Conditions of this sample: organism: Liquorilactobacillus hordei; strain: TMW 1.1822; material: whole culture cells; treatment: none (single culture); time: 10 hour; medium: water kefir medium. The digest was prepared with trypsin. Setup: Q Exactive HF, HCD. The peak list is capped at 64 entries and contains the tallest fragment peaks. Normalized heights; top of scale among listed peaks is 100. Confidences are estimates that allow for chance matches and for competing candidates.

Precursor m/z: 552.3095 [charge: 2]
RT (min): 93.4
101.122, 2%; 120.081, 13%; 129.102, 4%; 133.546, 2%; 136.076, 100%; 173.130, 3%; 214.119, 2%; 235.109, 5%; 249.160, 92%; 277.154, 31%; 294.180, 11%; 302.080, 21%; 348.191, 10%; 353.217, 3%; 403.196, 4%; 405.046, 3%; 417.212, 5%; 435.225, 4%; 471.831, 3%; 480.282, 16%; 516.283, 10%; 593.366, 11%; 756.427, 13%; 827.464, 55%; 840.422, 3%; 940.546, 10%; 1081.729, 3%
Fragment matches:
ion	m/z
F immonium	120.08
y_1-H2O	129.10
Y immonium	136.08
internal AY	235.11
a_2	249.16
b_2	277.15
y_2	294.18
b_3	348.19
internal AYIS	435.23
y_4	480.28
y_5	593.37
y_6	756.43
y_7	827.46
y_8	940.55
Call: YLAYISVFK
Assignment confidence: 0.99
Elemental formula: C56H82N10O13
Bonds covered: 6 of 8
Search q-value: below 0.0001
Order not fixed by the main ion series: S6-V7, F8-K9